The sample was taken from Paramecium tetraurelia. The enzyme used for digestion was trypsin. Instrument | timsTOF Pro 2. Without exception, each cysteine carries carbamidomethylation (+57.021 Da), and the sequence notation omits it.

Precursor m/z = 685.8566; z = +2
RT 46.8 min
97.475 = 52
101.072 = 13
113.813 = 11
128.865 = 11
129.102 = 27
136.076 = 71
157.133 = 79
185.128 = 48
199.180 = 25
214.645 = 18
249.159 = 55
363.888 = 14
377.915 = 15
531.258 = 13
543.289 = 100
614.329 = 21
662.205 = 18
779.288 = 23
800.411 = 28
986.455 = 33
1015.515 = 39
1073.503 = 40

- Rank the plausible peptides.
  AILSGEWAPNGQK
How sure: 99%

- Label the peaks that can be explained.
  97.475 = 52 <?>
101.072 = 13 <immonium Q>
113.813 = 11 <?>
128.865 = 11 <?>
129.102 = 27 <y1-H2O+>
136.076 = 71 <?>
157.133 = 79 <a2+>
185.128 = 48 <b2+>
199.180 = 25 <?>
214.645 = 18 <?>
249.159 = 55 <?>
363.888 = 14 <?>
377.915 = 15 <?>
531.258 = 13 <?>
543.289 = 100 <y5+>
614.329 = 21 <y6+>
662.205 = 18 <?>
779.288 = 23 <?>
800.411 = 28 <y7+>
986.455 = 33 <y9+>
1015.515 = 39 <?>
1073.503 = 40 <y10+>

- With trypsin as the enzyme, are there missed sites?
  Missed sites: 0.

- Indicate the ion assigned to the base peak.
  Ion y5+ is the peak at m/z 543.289: the last 5 residues (PNGQK), charge 1+.